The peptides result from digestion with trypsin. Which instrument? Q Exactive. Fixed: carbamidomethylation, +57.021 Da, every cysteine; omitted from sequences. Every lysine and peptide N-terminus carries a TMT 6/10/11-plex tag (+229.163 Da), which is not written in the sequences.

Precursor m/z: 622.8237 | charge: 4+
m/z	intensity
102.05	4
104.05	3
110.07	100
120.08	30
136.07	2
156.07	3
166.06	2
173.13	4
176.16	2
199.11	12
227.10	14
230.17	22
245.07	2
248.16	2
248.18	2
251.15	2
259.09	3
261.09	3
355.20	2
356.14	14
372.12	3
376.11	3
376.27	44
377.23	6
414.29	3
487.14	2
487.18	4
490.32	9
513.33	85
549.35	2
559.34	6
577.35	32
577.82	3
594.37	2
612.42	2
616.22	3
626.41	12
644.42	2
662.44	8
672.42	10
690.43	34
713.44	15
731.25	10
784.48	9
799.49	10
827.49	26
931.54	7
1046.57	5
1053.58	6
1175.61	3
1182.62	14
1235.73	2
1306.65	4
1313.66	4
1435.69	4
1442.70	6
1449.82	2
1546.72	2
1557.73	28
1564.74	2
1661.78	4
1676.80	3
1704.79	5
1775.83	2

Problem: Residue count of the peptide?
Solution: 17 amino acid residues.

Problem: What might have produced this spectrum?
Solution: FLSLHPEEMEDFASLHK
Certainty: 99%

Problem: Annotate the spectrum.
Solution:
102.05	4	imm E
104.05	3	imm M
110.07	100	imm H
120.08	30	imm F
136.07	2	?
156.07	3	?
166.06	2	?
173.13	4	?
176.16	2	?
199.11	12	int. PE-CO
227.10	14	int. PE
230.17	22	cleaved tag
245.07	2	int. ED
248.16	2	?
248.18	2	?
251.15	2	int. LH
259.09	3	int. EE
261.09	3	int. EM
355.20	2	?
356.14	14	int. PEE
372.12	3	?
376.11	3	int. MED
376.27	44	y1+
377.23	6	b1+
414.29	3	?
487.14	2	?
487.18	4	int. PEEM
490.32	9	b2+
513.33	85	y2+
549.35	2	a3+
559.34	6	b3-H2O+
577.35	32	b3+
577.82	3	?
594.37	2	?
612.42	2	?
616.22	3	int. PEEME
626.41	12	y3+
644.42	2	?
662.44	8	a4+
672.42	10	b4-H2O+
690.43	34	b4+
713.44	15	y4+
731.25	10	int. PEEMED
784.48	9	y5+
799.49	10	a5+
827.49	26	b5+
931.54	7	y6+
1046.57	5	y7+
1053.58	6	b7+
1175.61	3	y8+
1182.62	14	b8+
1235.73	2	?
1306.65	4	y9+
1313.66	4	b9+
1435.69	4	y10+
1442.70	6	b10+
1449.82	2	?
1546.72	2	y11-H2O+
1557.73	28	b11+
1564.74	2	y11+
1661.78	4	y12+
1676.80	3	a12+
1704.79	5	b12+
1775.83	2	b13+

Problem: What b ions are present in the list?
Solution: b1, b2, b3, b4, b5, b7, b8, b9, b10, b11, b12 and b13.